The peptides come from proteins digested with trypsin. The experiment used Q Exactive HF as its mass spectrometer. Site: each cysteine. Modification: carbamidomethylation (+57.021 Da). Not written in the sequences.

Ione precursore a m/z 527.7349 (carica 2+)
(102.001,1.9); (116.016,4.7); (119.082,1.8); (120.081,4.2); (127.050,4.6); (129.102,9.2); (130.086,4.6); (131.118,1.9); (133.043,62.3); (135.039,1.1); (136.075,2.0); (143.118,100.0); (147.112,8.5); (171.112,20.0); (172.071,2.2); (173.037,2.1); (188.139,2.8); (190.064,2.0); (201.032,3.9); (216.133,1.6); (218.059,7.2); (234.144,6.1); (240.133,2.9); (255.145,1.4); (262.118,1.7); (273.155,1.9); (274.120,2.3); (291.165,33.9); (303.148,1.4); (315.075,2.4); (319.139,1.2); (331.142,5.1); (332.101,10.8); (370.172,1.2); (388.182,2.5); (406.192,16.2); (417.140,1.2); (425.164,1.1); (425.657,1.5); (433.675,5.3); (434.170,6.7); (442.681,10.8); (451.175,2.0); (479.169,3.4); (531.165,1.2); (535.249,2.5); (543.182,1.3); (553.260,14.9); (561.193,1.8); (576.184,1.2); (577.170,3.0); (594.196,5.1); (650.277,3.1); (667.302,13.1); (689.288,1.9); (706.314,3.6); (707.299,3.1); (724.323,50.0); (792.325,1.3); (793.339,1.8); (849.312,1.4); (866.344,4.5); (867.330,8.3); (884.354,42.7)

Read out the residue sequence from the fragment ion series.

Neutral mass 1053.455 Da (precursor m/z 527.7349, 2+).

y series, read from the C-terminus, starting from water plus a proton (19.018):
y1 147.112: +128.094 = K
y2 234.144: +87.032 = S
y3 291.165: +57.021 = G
y4 406.192: +115.027 = D
y5 553.260: +147.068 = F
y6 667.302: +114.042 = N
y7 724.323: +57.021 = G
y8 884.354: +160.031 = C(+57.02)
Gap between the last y ion and the whole peptide (MH+): 170.11 = a mass that would fit A + V, or G + L/I

Series: b; read from: N-terminus; start: a proton (1.007):
b2 171.112: +170.105 = a mass that would fit A + V, or G + L/I
b3 331.142: +160.030 = C(+57.02)

These singly charged ions give only part of the sequence: <gap 170.105>CGNFDGSK.

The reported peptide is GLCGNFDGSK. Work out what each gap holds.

170.105 = GL (calculated 170.106)
Peptide mass: 1053.455 Da (calculated).

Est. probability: 99%
What each peak is: F immonium = 120.081 | y1-H2O = 129.102 | y1-NH3 = 130.086 | C(cam) immonium = 133.043 | a2 = 143.118 | y1 = 147.112 | b2 = 171.112 | int. GN = 172.071 | int. CG-CO = 190.064 | y2-H2O = 216.133 | int. CG = 218.059 | y2 = 234.144 | int. NF = 262.118 | y3-H2O = 273.155 | int. LC = 274.120 | y3 = 291.165 | a3 = 303.148 | int. GNF = 319.139 | b3 = 331.142 | int. CGN = 332.101 | y4-H2O = 388.182 | y4 = 406.192 | y8-H2O²⁺ = 433.675 | y8-NH3²⁺ = 434.170 | y8²⁺ = 442.681 | int. CGNF = 479.169 | y5-H2O = 535.249 | y5 = 553.260 | y6-NH3 = 650.277 | y6 = 667.302 | y7-H2O = 706.314 | y7-NH3 = 707.299 | y7 = 724.323 | y8-H2O = 866.344 | y8-NH3 = 867.330 | y8 = 884.354